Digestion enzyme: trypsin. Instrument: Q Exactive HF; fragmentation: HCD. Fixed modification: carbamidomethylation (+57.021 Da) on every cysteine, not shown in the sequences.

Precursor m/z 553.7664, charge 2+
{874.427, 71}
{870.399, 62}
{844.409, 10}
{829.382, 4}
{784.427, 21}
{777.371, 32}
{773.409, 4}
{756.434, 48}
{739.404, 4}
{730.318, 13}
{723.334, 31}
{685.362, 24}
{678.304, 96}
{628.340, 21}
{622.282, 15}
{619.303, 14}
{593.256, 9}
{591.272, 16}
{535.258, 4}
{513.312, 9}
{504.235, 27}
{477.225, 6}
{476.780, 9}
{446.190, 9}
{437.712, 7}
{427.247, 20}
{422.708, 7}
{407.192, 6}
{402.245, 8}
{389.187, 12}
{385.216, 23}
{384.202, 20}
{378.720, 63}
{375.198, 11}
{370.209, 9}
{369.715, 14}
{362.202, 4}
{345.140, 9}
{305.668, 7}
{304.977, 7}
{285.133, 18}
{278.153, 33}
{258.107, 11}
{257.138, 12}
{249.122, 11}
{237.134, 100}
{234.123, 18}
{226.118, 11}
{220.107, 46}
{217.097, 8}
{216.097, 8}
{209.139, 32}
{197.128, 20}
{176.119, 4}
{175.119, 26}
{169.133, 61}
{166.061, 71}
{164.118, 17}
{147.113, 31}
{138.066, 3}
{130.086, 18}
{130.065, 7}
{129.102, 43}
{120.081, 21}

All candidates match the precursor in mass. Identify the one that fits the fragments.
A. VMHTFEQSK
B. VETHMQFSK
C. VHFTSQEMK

Candidate C. How many b and y ions does each candidate match? 3 for A, 4 for B and 11 for C.

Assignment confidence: 99%
Peak labels:
- 147.113: y1
- 278.153: y2
- 407.192: y3
- 535.258: y4
- 622.282: y5
- 723.334: y6
- 870.399: y7
- 504.235: y8 2+
- 237.134: b2
- 384.202: b3
- 829.382: b7
- 129.102: y1-H2O
- 130.086: y1-NH3
- 389.187: y3-H2O
- 234.123: b4-H2O 2+
- 209.139: a2
- 345.140: int(SQE)
- 446.190: int(TSQE)
- 120.081: imm F
Apparently also in the isolation window: RLDKDGVPVSSEAER [z=3] - y1 175.119, y3 375.198, b3 385.216, b4 513.312, y5 591.272, b5 628.340, y6 678.304, b6 685.362, y7 777.371, b7 784.427, y8 874.427